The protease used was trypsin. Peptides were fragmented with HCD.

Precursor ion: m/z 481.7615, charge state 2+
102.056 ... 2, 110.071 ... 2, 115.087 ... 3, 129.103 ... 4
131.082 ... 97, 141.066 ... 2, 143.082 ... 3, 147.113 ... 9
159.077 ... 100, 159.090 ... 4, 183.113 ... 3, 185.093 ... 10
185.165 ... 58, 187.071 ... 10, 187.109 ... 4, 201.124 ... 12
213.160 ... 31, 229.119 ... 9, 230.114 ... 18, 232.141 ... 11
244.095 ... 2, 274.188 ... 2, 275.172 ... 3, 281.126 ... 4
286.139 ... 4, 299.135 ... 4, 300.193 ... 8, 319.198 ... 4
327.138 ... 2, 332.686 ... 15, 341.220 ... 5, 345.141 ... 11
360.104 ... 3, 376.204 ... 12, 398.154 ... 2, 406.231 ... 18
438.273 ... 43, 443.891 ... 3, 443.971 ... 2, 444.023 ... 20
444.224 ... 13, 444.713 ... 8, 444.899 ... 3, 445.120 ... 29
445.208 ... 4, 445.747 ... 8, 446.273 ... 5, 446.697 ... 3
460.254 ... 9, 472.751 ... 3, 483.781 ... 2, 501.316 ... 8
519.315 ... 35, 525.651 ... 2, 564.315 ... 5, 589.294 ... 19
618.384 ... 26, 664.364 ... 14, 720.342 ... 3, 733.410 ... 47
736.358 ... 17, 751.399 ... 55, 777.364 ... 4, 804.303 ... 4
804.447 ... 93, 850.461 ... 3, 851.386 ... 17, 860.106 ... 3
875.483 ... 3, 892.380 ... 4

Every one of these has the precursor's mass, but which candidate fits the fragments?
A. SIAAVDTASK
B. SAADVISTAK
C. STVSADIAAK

Option B, SAADVISTAK. Match counts for b and y ions: 4 for A, 11 for B and 2 for C.

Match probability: 0.99
Explained peaks:
| m/z | ion |
|---|---|
| 159.077 | b2 |
| 131.082 | a2 |
| 804.447 | y8 |
| 733.410 | y7 |
| 519.315 | y5 |
| 618.384 | y6 |
| 230.114 | b3 |
| 406.231 | y4 |
| 201.124 | y2-NH3 |
| 345.141 | b4 |
| 187.071 | int. AD |
| 147.113 | y1 |
| 286.139 | int. ADV |
| 319.198 | y3 |
| 129.103 | y1-H2O |
| 875.483 | y9 |
| 115.087 | int. AA-CO |
| 143.082 | int. AA |
| 141.066 | b2-H2O |
Probably co-isolated: LVSPEPPPK [z=2] - b2 213.160, b3 300.193, y3 341.220, y4 438.273, y6 664.364, y7 751.399